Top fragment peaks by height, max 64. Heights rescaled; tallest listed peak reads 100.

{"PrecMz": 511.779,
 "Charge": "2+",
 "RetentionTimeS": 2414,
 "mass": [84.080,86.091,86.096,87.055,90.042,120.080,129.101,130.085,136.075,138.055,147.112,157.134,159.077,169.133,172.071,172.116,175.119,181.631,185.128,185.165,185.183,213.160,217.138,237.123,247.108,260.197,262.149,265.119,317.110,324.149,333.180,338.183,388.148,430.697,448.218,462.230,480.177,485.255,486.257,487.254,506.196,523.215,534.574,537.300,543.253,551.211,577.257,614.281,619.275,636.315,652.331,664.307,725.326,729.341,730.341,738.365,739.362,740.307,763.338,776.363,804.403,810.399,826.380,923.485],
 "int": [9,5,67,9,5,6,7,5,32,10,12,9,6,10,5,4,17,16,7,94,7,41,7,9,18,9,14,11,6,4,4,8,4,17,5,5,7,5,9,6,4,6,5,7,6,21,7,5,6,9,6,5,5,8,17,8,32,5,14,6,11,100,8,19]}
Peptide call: VLASDNYIK, probability 99%
Molecular formula: C46H75N11O15; Monoisotopic mass: 1021.5444 Da; Bond coverage: 7 of 8; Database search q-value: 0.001; Order not fixed by the main ion series: N6-Y7
Marked peaks: 810.399: y7; 185.165: a2; 86.096: imm(L/I); 213.160: b2; 136.075: imm(Y); 739.362: y6; 923.485: y8; 147.112: y1; 87.055: imm(N); 486.257: b5; 260.197: y2; 84.080: imm(K-NH3); 157.134: LA-CO internal; 537.300: y4; 185.128: LA internal; 129.101: y1-H2O; 159.077: AS internal; 652.331: y5; 317.110: SDN internal; 130.085: y1-NH3; 388.148: ASDN internal

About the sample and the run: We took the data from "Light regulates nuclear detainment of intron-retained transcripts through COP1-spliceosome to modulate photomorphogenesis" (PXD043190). This one is from Arabidopsis thaliana. Experimental condition: genotype: DCS1 overexpression (YFP tag); treatment: immunoprecipitation bait DCS1 (YFP tag). Peptides were generated by digestion with trypsin. Spectra from Orbitrap Fusion, fragmentation method HCD.